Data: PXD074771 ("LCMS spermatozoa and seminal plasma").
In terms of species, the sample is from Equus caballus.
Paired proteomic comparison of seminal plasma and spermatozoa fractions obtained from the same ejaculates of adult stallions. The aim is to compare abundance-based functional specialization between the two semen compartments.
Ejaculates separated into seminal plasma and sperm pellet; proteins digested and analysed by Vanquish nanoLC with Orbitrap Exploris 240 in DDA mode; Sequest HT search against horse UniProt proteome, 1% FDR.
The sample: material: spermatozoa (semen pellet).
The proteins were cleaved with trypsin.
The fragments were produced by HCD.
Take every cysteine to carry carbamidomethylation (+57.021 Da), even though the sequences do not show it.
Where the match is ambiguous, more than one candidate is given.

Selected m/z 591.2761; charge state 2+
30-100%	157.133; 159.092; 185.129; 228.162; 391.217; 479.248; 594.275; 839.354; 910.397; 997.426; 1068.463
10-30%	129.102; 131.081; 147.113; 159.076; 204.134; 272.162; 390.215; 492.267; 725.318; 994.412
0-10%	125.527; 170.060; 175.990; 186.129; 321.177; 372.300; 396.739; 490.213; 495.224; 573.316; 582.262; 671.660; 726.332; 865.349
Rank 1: IASANMDGTSSK (99%)
Mods: none | Calculated monoisotopic mass: 1180.5394 Da | Mass error: -1.5 ppm | Bonds covered: 9 of 11 | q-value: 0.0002 | Source protein: Low-density lipoprotein receptor-related protein 2 (LRP2, F6ZGI6)
Annotation:
147.113: y1
321.177: y3
479.248: y5
594.275: y6
725.318: y7
839.354: y8
910.397: y9
997.426: y10
1068.463: y11
185.129: b2
272.162: b3
129.102: y1-H2O
490.213: y10-H2O^2+
157.133: a2
131.081: internal AS-CO
159.076: internal AS